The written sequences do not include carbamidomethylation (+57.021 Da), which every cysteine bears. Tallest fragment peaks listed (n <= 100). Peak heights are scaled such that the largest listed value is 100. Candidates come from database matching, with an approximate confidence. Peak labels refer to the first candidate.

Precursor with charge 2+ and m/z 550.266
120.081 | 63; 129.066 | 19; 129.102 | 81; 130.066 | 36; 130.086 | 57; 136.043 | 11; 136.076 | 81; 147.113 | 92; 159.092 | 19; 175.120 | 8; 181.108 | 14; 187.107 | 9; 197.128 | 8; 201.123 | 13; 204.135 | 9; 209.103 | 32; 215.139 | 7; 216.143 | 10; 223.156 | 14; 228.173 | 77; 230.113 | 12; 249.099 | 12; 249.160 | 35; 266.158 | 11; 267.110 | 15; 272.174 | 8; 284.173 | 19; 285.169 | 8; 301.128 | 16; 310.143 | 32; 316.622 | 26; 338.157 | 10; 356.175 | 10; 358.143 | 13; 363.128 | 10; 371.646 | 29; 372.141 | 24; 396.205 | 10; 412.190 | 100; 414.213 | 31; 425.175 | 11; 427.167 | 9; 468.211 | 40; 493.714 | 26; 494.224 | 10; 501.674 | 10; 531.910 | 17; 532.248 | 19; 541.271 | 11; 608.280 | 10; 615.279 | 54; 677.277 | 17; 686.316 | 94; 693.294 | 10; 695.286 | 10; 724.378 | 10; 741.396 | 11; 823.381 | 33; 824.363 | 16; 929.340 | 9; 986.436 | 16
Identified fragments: y7^2+ = 412.190 | y6 = 686.316 | y1 = 147.113 | Y immonium = 136.076 | y1-H2O = 129.102 | F immonium = 120.081 | y1-NH3 = 130.086 | y5 = 615.279 | y4 = 468.211 | a2 = 249.160 | y7 = 823.381 | internal HA = 209.103 | y2 = 310.143 | b3 = 414.213 | internal YH = 301.128 | y8 = 986.436 | internal HA-CO = 181.108 | b3-H2O = 396.205
Potential peptides:
1) LYHAFSAM[Dioxidation]K (90%)
Mods: dioxidation on M8
Elemental formula: C50H74N12O14S
Theoretical neutral mass: 1098.5168 Da
Explained intensity: 58%
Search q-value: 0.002
Protein's organism: Homo sapiens
Neutral mass: 1098.517 Da
Residues the ladder does not order: S6-A7

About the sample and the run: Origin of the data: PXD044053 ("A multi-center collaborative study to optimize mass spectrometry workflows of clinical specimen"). The sample derives from Homo sapiens. Pooled plasma or CSF digested with lab-specific protocols (in-gel, in-solution, SP3, PreOmics kits; trypsin or LysC-trypsin), iRT peptides spiked; nano/micro-flow LC on Orbitrap (Exploris, Q Exactive HF/HF-X) or timsTOF, DDA and DIA, ten replicates per setup. The protease here was trypsin. For these spectra the fragmentation method was HCD.